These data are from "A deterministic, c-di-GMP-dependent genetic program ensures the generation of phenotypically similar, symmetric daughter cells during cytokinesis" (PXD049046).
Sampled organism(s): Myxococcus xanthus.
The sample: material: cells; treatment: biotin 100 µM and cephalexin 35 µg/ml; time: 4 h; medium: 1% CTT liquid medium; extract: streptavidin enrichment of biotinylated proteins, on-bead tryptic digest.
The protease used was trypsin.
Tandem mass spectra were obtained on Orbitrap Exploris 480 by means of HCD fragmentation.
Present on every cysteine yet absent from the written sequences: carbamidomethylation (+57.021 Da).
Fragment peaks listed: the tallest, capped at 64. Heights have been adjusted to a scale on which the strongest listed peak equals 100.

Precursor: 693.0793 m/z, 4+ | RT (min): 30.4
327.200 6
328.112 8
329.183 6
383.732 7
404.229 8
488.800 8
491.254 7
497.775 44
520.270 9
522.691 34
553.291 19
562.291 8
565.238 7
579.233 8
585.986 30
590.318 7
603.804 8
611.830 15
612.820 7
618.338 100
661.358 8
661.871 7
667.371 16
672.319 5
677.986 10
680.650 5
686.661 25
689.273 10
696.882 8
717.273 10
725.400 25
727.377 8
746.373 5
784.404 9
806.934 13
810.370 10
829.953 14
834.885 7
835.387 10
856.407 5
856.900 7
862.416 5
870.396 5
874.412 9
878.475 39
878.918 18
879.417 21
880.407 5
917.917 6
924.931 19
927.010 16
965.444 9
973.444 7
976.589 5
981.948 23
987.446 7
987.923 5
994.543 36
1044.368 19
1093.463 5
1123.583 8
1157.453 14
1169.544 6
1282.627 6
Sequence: M[+15.9949]M[+15.9949]GHDLPDDLYGAVVEPLGHVSAASR (very strong)
Modified residues: oxidation on M1 and oxidation on M2
Chemical formula: C118H185N33O40S2
Calculated monoisotopic mass: 2768.2898 Da
Precursor mass error: -0.6 ppm
Intensity explained: 40%
Bond coverage: 14 of 25
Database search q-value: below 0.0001
Source protein: histidine kinase (HNV28_06340, A0A7Y4IF64)
Organism: Myxococcus xanthus
Neutral mass: 2768.288 Da
Stretches of unproven order: M1-L6, P7-D9, P17-L18, A23-R26
Peak annotations:
327.200 6 int. GAVV
328.112 8 int. PDD
329.183 6 int. VSAA
383.732 7 none
404.229 8 y4
488.800 8 none
491.254 7 y5
497.775 44 y10^2
520.270 9 none
522.691 34 b9^2
553.291 19 y11-H2O^2
562.291 8 y11^2
565.238 7 none
579.233 8 b10^2
585.986 30 none
590.318 7 y6
603.804 8 none
611.830 15 y12^2
612.820 7 none
618.338 100 none
661.358 8 y13^2
661.871 7 none
667.371 16 none
672.319 5 none
677.986 10 none
680.650 5 none
686.661 25 none
689.273 10 b12^2
696.882 8 y14^2
717.273 10 b6
725.400 25 y15^2
727.377 8 y7
746.373 5 none
784.404 9 y8
806.934 13 y16^2
810.370 10 none
829.953 14 none
834.885 7 none
835.387 10 none
856.407 5 none
856.900 7 none
862.416 5 none
870.396 5 none
874.412 9 none
878.475 39 none
878.918 18 none
879.417 21 none
880.407 5 none
917.917 6 none
924.931 19 none
927.010 16 none
965.444 9 none
973.444 7 none
976.589 5 none
981.948 23 none
987.446 7 none
987.923 5 none
994.543 36 y10
1044.368 19 b9
1093.463 5 b10-CH4SO
1123.583 8 y11
1157.453 14 b10
1169.544 6 none
1282.627 6 none